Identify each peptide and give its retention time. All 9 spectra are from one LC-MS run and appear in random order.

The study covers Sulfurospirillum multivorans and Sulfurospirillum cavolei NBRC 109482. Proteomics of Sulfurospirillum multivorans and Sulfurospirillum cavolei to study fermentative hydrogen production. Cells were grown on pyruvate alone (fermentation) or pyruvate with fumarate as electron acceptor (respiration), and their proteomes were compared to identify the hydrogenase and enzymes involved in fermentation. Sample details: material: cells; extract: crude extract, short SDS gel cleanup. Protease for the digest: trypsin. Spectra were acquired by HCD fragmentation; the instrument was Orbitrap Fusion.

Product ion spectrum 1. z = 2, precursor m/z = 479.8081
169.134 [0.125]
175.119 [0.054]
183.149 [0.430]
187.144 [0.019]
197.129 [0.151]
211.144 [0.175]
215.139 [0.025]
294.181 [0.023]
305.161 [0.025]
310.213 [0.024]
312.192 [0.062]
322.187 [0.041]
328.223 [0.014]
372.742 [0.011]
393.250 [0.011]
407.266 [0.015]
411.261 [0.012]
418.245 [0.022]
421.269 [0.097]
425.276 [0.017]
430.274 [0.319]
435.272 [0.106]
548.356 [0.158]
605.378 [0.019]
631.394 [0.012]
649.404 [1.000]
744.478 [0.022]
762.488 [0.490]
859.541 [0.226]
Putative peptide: VPITILFR
Probability: 99%
What each peak is: {"y(1)+": 175.119, "y(2)+": 322.187, "y(3)+": 435.272, "y(4)+": 548.356, "y(5)+": 649.404, "y(6)+": 762.488, "y(7)+": 859.541, "y(7)++": 430.274, "b(2)+": 197.129, "b(3)+": 310.213, "b(4)+": 411.261, "y(2)-NH3+": 305.161, "y(3)-NH3+": 418.245, "y(5)-H2O+": 631.394, "y(6)-H2O+": 744.478, "y(6)-H2O++": 372.742, "y(7)-H2O++": 421.269, "b(4)-H2O+": 393.250, "a(2)+": 169.134, "internal-PI-CO": 183.149, "internal-IT-CO": 187.144, "internal-PI": 211.144, "internal-IT": 215.139, "internal-PIT-H2O": 294.181, "internal-PIT": 312.192, "internal-ITI": 328.223, "internal-PITI": 425.276}
tR = 61.8 min

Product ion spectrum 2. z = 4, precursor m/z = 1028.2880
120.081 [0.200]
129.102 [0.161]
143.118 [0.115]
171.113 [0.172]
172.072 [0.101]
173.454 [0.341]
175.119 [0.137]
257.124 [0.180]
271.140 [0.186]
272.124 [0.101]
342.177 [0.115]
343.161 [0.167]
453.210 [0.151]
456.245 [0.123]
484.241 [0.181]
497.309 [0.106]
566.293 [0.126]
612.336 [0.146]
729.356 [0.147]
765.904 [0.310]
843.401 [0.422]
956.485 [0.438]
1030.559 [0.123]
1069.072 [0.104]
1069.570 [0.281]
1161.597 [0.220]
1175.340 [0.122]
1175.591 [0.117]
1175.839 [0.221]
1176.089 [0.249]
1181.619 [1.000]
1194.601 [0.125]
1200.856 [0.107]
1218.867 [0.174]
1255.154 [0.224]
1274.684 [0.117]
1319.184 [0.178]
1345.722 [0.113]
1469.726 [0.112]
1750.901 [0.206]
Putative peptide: AVLNVEKFEMLAQGAFPETGVKPAIGDEVIINYLYDR
Probability: 99%
What each peak is: {"y(1)+": 175.119, "y(3)+": 453.210, "y(4)+": 566.293, "y(5)+": 729.356, "y(6)+": 843.401, "y(7)+": 956.485, "y(8)+": 1069.570, "y(12)+": 1469.726, "y(15)+": 1750.901, "y(21)++": 1181.619, "y(22)++": 1255.154, "y(24)++": 1319.184, "b(2)+": 171.113, "b(5)+": 497.309, "b(9)+": 1030.559, "b(10)+": 1161.597, "b(11)+": 1274.684, "b(12)+": 1345.722, "b(14)++": 765.904, "a(2)+": 143.118, "internal-AQG": 257.124, "internal-NVE": 343.161, "internal-LNVE": 456.245, "internal-PETGV": 484.241, "internal-PETGVK": 612.336, "imm(F)": 120.081}
tR = 93.8 min

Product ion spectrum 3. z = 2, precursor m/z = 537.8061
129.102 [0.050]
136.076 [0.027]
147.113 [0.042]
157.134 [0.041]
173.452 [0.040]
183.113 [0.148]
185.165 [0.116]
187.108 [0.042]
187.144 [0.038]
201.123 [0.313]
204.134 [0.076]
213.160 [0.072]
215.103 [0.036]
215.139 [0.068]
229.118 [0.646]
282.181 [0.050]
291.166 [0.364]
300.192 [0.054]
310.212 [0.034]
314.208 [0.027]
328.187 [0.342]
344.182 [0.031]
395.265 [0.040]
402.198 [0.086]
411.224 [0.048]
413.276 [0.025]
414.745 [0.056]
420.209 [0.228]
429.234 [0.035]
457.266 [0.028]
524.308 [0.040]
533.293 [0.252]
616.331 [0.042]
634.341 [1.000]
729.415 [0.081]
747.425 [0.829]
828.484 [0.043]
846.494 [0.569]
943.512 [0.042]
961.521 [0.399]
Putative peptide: LDVLTLESGK
Probability: 99%
What each peak is: {"y(1)+": 147.113, "y(2)+": 204.134, "y(3)+": 291.166, "y(4)+": 420.209, "y(5)+": 533.293, "y(6)+": 634.341, "y(7)+": 747.425, "y(8)+": 846.494, "y(9)+": 961.521, "b(2)+": 229.118, "b(3)+": 328.187, "y(1)-H2O+": 129.102, "y(2)-NH3+": 187.108, "y(4)-H2O+": 402.198, "y(6)-H2O+": 616.331, "y(7)-H2O+": 729.415, "y(8)-H2O+": 828.484, "y(8)-H2O++": 414.745, "y(9)-H2O+": 943.512, "b(5)-H2O+": 524.308, "a(2)+": 201.123, "a(3)+": 300.192, "internal-VL-CO": 185.165, "internal-LT-CO": 187.144, "internal-VL": 213.160, "internal-DV": 215.103, "internal-LT": 215.139, "internal-VLT": 314.208, "internal-TLE": 344.182, "internal-DVLT": 429.234, "internal-LTLE": 457.266}
tR = 50.8 min

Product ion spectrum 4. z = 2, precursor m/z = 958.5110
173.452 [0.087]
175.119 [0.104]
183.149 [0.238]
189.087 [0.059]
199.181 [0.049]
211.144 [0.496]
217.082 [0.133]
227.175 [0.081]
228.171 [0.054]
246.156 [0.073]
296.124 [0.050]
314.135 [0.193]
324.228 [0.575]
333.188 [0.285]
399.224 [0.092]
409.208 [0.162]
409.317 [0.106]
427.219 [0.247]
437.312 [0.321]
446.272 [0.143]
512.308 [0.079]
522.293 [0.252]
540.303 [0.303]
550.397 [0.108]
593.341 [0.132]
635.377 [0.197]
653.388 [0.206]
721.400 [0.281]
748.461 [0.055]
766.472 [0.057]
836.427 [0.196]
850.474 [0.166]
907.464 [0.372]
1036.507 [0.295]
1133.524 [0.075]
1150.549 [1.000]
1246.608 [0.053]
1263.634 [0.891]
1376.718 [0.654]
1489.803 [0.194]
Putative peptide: SEPLLLLNEADQFLSAR
Probability: 99%
What each peak is: {"y(1)+": 175.119, "y(2)+": 246.156, "y(3)+": 333.188, "y(4)+": 446.272, "y(5)+": 593.341, "y(6)+": 721.400, "y(7)+": 836.427, "y(8)+": 907.464, "y(9)+": 1036.507, "y(10)+": 1150.549, "y(11)+": 1263.634, "y(12)+": 1376.718, "y(13)+": 1489.803, "y(15)++": 850.474, "b(2)+": 217.082, "b(3)+": 314.135, "b(4)+": 427.219, "b(5)+": 540.303, "b(6)+": 653.388, "b(7)+": 766.472, "y(10)-NH3+": 1133.524, "y(11)-NH3+": 1246.608, "b(3)-H2O+": 296.124, "b(4)-H2O+": 409.208, "b(5)-H2O+": 522.293, "b(6)-H2O+": 635.377, "b(7)-H2O+": 748.461, "a(2)+": 189.087, "a(4)+": 399.224, "a(5)+": 512.308, "internal-PL-CO": 183.149, "internal-LL-CO": 199.181, "internal-PL": 211.144, "internal-LL": 227.175, "internal-PLL": 324.228, "internal-PLLL": 437.312, "internal-PLLLL": 550.397}
tR = 89.6 min

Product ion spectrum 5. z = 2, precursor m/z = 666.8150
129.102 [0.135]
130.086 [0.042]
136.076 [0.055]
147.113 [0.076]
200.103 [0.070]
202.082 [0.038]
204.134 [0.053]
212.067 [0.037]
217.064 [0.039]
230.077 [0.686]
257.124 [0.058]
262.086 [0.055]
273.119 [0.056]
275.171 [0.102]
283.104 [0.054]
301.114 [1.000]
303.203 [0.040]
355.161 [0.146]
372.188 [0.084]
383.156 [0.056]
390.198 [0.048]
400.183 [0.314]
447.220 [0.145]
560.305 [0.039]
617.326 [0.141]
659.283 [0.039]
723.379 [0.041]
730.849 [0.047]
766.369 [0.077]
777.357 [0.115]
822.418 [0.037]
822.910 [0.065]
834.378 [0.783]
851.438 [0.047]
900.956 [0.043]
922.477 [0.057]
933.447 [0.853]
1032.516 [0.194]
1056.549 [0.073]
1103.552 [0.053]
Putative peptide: DNAVVGC(+57.02)GLGDAGK
Probability: 99%
What each peak is: {"y(1)+": 147.113, "y(2)+": 204.134, "y(3)+": 275.171, "y(4)+": 390.198, "y(5)+": 447.220, "y(6)+": 560.305, "y(7)+": 617.326, "y(8)+": 777.357, "y(9)+": 834.378, "y(10)+": 933.447, "y(11)+": 1032.516, "y(12)+": 1103.552, "b(2)+": 230.077, "b(3)+": 301.114, "b(4)+": 400.183, "y(1)-H2O+": 129.102, "y(1)-NH3+": 130.086, "y(4)-H2O+": 372.188, "b(2)-H2O+": 212.067, "b(3)-H2O+": 283.104, "b(4)-NH3+": 383.156, "a(2)+": 202.082, "a(3)+": 273.119}
tR = 34.6 min

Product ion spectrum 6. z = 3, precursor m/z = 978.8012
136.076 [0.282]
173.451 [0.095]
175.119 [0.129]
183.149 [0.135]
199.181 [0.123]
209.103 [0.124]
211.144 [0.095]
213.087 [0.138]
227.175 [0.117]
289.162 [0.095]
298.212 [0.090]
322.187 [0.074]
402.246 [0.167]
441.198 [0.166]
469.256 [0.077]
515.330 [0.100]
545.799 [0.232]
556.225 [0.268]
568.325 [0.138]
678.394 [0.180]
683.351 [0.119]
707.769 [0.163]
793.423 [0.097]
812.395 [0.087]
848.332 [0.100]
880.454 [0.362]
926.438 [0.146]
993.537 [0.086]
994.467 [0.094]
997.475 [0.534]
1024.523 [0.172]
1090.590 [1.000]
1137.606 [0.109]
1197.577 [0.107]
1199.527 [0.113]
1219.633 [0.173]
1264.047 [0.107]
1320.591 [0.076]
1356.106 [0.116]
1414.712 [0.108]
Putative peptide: HAIFVDENAPDLDDYEPLSDYILNR
Probability: 99%
What each peak is: {"y(1)+": 175.119, "y(2)+": 289.162, "y(3)+": 402.246, "y(4)+": 515.330, "y(5)+": 678.394, "y(6)+": 793.423, "y(7)+": 880.454, "y(8)+": 993.537, "y(9)+": 1090.590, "y(9)++": 545.799, "y(10)+": 1219.633, "b(2)+": 209.103, "b(3)+": 322.187, "b(4)+": 469.256, "b(5)+": 568.325, "b(6)+": 683.351, "b(7)+": 812.395, "b(8)+": 926.438, "b(9)+": 997.475, "internal-PL-CO": 183.149, "internal-IL-CO": 199.181, "internal-PL": 211.144, "internal-PD": 213.087, "internal-IL": 227.175, "internal-PDLD": 441.198, "internal-PDLDD": 556.225, "imm(Y)": 136.076}
tR = 80.4 min

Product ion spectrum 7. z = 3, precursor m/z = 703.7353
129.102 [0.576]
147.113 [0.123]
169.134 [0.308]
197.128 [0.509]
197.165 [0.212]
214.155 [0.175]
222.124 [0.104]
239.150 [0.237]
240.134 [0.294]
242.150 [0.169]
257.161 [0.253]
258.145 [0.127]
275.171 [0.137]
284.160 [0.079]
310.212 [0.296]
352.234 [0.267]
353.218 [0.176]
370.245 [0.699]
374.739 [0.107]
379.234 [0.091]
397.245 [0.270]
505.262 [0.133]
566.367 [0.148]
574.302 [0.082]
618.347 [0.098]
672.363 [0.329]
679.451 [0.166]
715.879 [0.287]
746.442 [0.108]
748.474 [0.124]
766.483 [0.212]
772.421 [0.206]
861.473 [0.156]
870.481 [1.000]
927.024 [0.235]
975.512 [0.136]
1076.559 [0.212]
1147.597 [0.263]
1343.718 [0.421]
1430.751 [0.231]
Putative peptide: KQIPVISPVATNDKLTEQK
Probability: 99%
What each peak is: {"y(1)+": 147.113, "y(2)+": 275.171, "y(4)+": 505.262, "y(5)+": 618.347, "y(6)+": 746.442, "y(7)+": 861.473, "y(8)+": 975.512, "y(9)+": 1076.559, "y(10)+": 1147.597, "y(10)++": 574.302, "y(12)+": 1343.718, "y(12)++": 672.363, "y(13)+": 1430.751, "y(13)++": 715.879, "y(14)++": 772.421, "y(16)++": 870.481, "y(17)++": 927.024, "b(2)+": 257.161, "b(3)+": 370.245, "b(5)+": 566.367, "b(6)+": 679.451, "b(7)+": 766.483, "y(1)-H2O+": 129.102, "y(2)-NH3+": 258.145, "b(2)-H2O+": 239.150, "b(2)-NH3+": 240.134, "b(3)-H2O+": 352.234, "b(3)-NH3+": 353.218, "b(7)-H2O+": 748.474, "b(7)-H2O++": 374.739, "internal-PV-CO": 169.134, "internal-PV": 197.128, "internal-QI-CO": 214.155, "internal-QI": 242.150, "internal-SPV": 284.160, "internal-IPV": 310.212, "internal-PVIS": 397.245}
tR = 38.9 min

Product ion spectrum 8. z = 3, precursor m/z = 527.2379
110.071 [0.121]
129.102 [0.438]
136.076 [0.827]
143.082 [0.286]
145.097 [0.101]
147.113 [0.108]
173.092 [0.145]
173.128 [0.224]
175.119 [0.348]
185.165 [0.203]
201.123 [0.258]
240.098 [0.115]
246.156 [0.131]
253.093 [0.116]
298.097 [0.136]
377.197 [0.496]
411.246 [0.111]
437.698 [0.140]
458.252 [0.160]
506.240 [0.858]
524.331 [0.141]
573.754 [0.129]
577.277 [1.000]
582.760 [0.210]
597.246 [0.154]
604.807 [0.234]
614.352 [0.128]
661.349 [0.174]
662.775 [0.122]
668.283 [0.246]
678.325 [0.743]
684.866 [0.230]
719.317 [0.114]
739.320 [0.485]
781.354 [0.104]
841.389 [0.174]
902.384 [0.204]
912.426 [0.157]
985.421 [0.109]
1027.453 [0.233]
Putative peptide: AALC(+57.02)HDAYTAEMAR
Probability: 99%
What each peak is: {"y(1)+": 175.119, "y(2)+": 246.156, "y(3)+": 377.197, "y(4)+": 506.240, "y(5)+": 577.277, "y(6)+": 678.325, "y(7)+": 841.389, "y(8)+": 912.426, "y(9)+": 1027.453, "y(10)++": 582.760, "y(11)++": 662.775, "y(12)++": 719.317, "b(2)+": 143.082, "b(6)+": 668.283, "b(7)+": 739.320, "b(8)+": 902.384, "y(10)-H2O++": 573.754, "b(9)-H2O+": 985.421, "internal-TA-CO": 145.097, "internal-TA": 173.092, "internal-HD": 253.093, "internal-C(+57.02)H": 298.097, "imm(H)": 110.071, "imm(Y)": 136.076}
tR = 32.3 min

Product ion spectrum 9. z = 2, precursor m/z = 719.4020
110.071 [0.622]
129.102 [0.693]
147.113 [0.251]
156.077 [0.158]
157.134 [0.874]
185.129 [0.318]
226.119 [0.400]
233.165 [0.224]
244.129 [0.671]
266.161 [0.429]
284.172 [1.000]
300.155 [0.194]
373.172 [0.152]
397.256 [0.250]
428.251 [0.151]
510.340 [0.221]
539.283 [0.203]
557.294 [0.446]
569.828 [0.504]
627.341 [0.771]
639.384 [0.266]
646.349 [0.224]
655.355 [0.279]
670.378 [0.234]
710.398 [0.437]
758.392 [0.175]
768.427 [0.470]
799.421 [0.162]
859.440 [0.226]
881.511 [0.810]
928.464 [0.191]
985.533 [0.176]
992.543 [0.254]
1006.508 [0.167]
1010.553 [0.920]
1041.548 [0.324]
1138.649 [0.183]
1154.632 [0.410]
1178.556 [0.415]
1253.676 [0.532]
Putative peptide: AIDKELEELLHK
Probability: 99%
What each peak is: {"y(1)+": 147.113, "y(2)+": 284.172, "y(3)+": 397.256, "y(4)+": 510.340, "y(5)+": 639.384, "y(6)+": 768.427, "y(7)+": 881.511, "y(8)+": 1010.553, "y(9)+": 1138.649, "y(9)++": 569.828, "y(10)+": 1253.676, "y(10)++": 627.341, "b(2)+": 185.129, "b(3)+": 300.155, "b(4)+": 428.251, "b(5)+": 557.294, "b(6)+": 670.378, "b(7)+": 799.421, "b(8)+": 928.464, "b(9)+": 1041.548, "b(10)+": 1154.632, "b(11)++": 646.349, "y(1)-H2O+": 129.102, "y(2)-H2O+": 266.161, "y(8)-H2O+": 992.543, "b(5)-H2O+": 539.283, "a(2)+": 157.134, "precursor-H2O++": 710.398, "internal-DK": 244.129, "internal-DKE": 373.172, "imm(H)": 110.071}
Likely interfering peptide: IFGDFTANNIGNR, 2+, precursor 719.86. Ions: y(7)+ 758.392, y(8)+ 859.440, y(9)+ 1006.508, y(11)+ 1178.556
tR = 52.8 min